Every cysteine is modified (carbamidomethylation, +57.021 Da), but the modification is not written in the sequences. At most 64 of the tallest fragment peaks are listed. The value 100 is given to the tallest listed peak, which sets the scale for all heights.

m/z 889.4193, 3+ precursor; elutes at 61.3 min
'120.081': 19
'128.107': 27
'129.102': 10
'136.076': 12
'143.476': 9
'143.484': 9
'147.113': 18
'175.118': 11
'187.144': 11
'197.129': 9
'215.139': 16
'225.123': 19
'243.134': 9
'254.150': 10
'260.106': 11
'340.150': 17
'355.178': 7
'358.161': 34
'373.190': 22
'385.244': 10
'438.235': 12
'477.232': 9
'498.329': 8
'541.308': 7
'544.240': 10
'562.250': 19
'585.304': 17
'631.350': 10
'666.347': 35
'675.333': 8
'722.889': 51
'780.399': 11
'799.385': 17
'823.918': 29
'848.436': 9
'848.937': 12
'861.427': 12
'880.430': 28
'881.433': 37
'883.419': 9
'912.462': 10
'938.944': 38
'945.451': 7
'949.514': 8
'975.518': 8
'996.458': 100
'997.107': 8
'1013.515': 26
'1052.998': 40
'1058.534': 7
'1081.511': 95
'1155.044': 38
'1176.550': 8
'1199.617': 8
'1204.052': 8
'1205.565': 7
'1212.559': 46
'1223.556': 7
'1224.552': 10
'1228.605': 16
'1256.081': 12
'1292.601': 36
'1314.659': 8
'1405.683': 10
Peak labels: y1 = 175.118, y5 = 541.308, y11^2 = 666.347, y12^2 = 722.889, y13^2 = 780.399, y14^2 = 823.918, y15^2 = 881.433, y16^2 = 938.944, y17^2 = 996.458, y18^2 = 1052.998, y19^2 = 1081.511, y20^2 = 1155.044, y21^2 = 1212.559, y22^2 = 1256.081, b2 = 243.134, b3 = 358.161, b5 = 562.250, b6 = 675.333, y11-NH3 = 1314.659, y21-NH3^2 = 1204.052, b2-H2O = 225.123, b3-H2O = 340.150, b5-H2O = 544.240, a1 = 128.107, a2 = 215.139, prec-H2O^3 = 883.419, imm. F = 120.081
Top candidate: (+42.01)-LSDFGLDDDSDLPEFNRFPPATR - leaning
Measured neutral mass: 2665.236 Da

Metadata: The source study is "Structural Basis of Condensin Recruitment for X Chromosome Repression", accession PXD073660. In terms of species, the sample is from Caenorhabditis elegans. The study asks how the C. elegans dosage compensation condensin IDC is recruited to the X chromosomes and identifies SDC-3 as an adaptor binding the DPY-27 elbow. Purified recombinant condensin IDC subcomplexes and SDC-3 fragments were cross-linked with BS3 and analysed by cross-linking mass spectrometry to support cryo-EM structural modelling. The sample: treatment: BS3 cross-linking; dose: 0.5 mM BS3; extract: in-gel trypsin digest of cross-linked bands. The peptides result from digestion with trypsin. Instrument of acquisition: Orbitrap Ascend.